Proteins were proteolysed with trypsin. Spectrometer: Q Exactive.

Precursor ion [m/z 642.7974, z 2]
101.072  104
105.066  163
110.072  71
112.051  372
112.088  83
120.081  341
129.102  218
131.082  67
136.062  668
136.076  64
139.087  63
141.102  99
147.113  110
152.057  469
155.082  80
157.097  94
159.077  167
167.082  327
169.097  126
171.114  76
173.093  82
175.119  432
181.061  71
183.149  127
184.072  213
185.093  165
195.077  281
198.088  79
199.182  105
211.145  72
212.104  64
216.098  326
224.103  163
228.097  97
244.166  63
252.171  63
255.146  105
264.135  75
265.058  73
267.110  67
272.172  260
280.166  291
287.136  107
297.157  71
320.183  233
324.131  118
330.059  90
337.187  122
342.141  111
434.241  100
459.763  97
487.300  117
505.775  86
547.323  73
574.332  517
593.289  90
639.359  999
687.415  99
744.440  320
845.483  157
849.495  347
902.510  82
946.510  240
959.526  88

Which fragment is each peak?
| m/z | ion |
|---|---|
| 101.07 | Q immonium |
| 112.09 | R-NH3 immonium |
| 131.08 | a(2) |
| 159.08 | b(2) |
| 175.12 | y(1) |
| 228.10 | b(3)-H3PO4 |
| 342.14 | b(5)-H3PO4 |
| 487.30 | y(4) |
| 574.33 | y(5) |
| 687.42 | y(6) |
| 744.44 | y(7) |
| 845.48 | y(8) |
| 902.51 | y(9) |
| 959.53 | y(10) |

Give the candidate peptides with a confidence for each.
- TGS[Phospho]GGTGISAQLR [85%]

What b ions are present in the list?
b2.

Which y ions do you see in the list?
y1, y4, y5, y6, y7, y8, y9 and y10.

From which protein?
Transporter smf2 (NCU07530, Q7S317), residues 45 to 57.